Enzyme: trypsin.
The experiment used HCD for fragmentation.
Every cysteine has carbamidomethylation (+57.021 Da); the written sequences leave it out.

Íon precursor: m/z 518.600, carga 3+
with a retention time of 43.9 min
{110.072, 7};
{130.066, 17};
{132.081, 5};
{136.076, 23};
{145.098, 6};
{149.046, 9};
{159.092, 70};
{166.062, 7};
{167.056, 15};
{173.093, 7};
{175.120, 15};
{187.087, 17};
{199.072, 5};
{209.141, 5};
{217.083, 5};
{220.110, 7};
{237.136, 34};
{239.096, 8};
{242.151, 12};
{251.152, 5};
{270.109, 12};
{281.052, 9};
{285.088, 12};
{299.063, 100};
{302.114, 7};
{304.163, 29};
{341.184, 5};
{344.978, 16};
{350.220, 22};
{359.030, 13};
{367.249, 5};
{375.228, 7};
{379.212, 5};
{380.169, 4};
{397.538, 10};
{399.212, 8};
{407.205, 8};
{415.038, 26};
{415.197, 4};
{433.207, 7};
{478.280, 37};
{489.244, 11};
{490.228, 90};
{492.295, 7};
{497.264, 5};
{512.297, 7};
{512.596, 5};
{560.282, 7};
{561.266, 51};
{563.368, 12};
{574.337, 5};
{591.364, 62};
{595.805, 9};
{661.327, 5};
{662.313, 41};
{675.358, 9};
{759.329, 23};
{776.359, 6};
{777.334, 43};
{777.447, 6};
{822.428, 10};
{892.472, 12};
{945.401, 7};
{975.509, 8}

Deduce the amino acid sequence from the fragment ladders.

Converting the precursor at m/z 518.600 (3+) to neutral mass gives 1552.778 Da.

Reading from the C-terminal end, the y series starts at water plus a proton (19.018):
y1 175.120: +156.102 = R
y2 304.163: +129.043 = E
y3 433.207: +129.044 = maybe E
y4 490.228: +57.021 = G
y5 561.266: +71.038 = A
y6 662.313: +101.047 = T
y7 777.334: +115.021 = D
Spacing between the final y ion and MH+: 776.45 = an open gap

b ladder, starting at 1.007 for a proton, read from the N-terminus:
b2 237.136: +236.129 = a gap (could be H + V, in either order)
b3 350.220: +113.084 = L/I
b4 478.280: +128.060 = Q
b5 591.364: +113.084 = L/I
b6 777.447: +186.083 = W
b7 892.472: +115.025 = D

That gives {236.129}LQLWDTAG{129.044}ER; these steps do not settle the rest. Any L could be I.

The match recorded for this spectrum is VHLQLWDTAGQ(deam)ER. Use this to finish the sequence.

236.129 Da is VH, whose residues add up to 236.127.
129.044 Da is Q(deam), whose residues add up to 129.043.
Its calculated mass is 1552.763 Da, and the precursor gives 1552.778.

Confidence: 99%
Matched peaks: y1 175.12; y2 304.16; y3 433.21; y4 490.23; y5 561.27; y6 662.31; y7 777.33; b2 237.14; b3 350.22; b4 478.28; b5 591.36; b6 777.45; b7 892.47; b8^2 497.26; y3-18 415.20; y7-18 759.33; y7-18^2 380.17; b5-17 574.34; b8-18 975.51; a2 209.14; a5 563.37; precursor-18^3 512.60; TA-28 internal 145.10; TA internal 173.09; DT-18 internal 199.07; DT internal 217.08; LQ internal 242.15; HL internal 251.15; WD internal 302.11; HLQ internal 379.21; HLQL internal 492.30; imm. H 110.07; imm. W 159.09